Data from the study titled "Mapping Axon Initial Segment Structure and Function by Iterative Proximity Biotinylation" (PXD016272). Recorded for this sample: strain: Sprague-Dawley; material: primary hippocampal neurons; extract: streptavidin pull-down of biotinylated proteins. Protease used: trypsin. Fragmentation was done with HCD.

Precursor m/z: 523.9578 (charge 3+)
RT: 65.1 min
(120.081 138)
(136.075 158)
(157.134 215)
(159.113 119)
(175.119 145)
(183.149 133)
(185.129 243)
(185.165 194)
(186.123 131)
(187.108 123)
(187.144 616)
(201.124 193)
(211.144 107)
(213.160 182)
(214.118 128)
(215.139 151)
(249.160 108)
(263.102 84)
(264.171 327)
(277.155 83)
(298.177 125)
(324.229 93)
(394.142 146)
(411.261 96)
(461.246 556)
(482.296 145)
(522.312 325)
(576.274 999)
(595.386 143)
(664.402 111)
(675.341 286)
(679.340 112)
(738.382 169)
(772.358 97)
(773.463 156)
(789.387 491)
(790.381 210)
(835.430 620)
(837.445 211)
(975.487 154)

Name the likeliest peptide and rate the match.
1. LASPLLSVNVDGTQR (prob. 99%)

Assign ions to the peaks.
157.134 → a2
159.113 → int(SV-CO)
175.119 → y1
183.149 → int(PL-CO)
185.129 → b2
186.123 → int(VN-CO)
187.108 → int(SV)
201.124 → int(LS)
211.144 → int(PL)
214.118 → int(VN)
298.177 → int(SPL)
324.229 → int(PLL)
411.261 → int(SPLL)
461.246 → y4
482.296 → b5
576.274 → y5
595.386 → b6
664.402 → b7-H2O
675.341 → y6
772.358 → y7-NH3
789.387 → y7
975.487 → y9

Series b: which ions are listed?
b2, b5 and b6.